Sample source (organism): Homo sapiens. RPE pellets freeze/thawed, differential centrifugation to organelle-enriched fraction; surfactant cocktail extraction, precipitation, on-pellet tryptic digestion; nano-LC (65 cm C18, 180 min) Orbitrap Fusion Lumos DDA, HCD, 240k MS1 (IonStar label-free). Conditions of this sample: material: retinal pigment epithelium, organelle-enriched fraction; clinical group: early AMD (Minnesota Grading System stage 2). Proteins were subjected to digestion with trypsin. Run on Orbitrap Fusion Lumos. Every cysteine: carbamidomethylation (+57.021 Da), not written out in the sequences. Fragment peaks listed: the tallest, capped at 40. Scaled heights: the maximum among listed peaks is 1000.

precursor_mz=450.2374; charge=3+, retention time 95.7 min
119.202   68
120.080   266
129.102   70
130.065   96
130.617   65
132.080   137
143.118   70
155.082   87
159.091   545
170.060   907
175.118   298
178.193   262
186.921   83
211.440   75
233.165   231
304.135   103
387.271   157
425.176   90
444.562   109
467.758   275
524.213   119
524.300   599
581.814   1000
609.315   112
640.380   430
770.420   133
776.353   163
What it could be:
* WDLFREDLVR | 99%
Modifications: none | Molecular formula: C62H93N17O17 | Calculated mass: 1347.6935 Da | Precursor error: -2.3 ppm | Bonds covered: 5 of 9 | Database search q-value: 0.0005 | Protein: Protein O-glucosyltransferase 1 (POGLUT1, Q8NBL1) | Protein's organism: Homo sapiens | Precursor neutral mass: 1347.690 Da | Order not shown by the fragments: F4-D7, L8-V9
Peak identities:
- 120.080: imm. F
- 159.091: imm. W
- 175.118: y1
- 387.271: y3
- 444.562: prec-NH3+++
- 467.758: y7++
- 524.300: y8++
- 581.814: y9++
- 770.420: y6-NH3